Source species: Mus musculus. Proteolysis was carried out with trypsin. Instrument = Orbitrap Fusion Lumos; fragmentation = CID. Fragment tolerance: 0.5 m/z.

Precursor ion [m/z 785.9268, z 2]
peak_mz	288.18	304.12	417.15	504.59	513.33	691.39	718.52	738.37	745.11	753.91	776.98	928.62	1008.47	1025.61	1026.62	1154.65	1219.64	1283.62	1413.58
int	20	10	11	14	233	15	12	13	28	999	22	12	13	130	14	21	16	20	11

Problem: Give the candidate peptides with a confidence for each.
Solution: (ac)-M(ox)NLEPPK(tmt)GEIR
Estimated confidence: 99%
Not ruled out: none

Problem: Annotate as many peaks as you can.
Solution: 513.33 is y7^2, 1025.61 is y7, 776.98 is precursor-H2O^2, 1283.62 is b9, 288.18 is y2, 1026.62 is y7 M+1, 304.12 is b2

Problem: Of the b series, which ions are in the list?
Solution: b2 and b9.

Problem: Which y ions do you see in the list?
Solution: y2 and y7.

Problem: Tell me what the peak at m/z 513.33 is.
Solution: Ion y7^2 is the peak at m/z 513.33: the last 7 residues (PPKGEIR), charge 2+.